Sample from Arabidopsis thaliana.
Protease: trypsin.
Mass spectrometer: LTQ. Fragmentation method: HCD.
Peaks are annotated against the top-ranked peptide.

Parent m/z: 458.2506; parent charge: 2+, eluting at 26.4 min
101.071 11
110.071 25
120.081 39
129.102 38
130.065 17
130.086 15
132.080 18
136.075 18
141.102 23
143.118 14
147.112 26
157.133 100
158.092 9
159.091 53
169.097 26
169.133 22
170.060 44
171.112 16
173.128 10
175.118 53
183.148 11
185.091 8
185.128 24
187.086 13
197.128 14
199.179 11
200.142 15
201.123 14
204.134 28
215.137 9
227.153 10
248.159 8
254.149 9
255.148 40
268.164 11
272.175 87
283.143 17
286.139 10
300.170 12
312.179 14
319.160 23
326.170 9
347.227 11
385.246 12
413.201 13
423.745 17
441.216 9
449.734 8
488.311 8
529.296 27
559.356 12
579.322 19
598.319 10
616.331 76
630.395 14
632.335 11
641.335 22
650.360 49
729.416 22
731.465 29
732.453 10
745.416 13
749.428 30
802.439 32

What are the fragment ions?
ion	m/z
a2	272.175
y6	616.331
imm W	159.091
y1-18	129.102
y2	204.134
y5	529.296
y1	147.112
y3	319.160
y7	729.416
b5-18	579.322
y1-17	130.086
int SPID	413.201
b2	300.170
int IDG	286.139
y6-18	598.319
int PID	326.170
parent-17^2	449.734

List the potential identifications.
- WISPIDGK - 99%

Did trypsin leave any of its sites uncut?
No missed cleavages.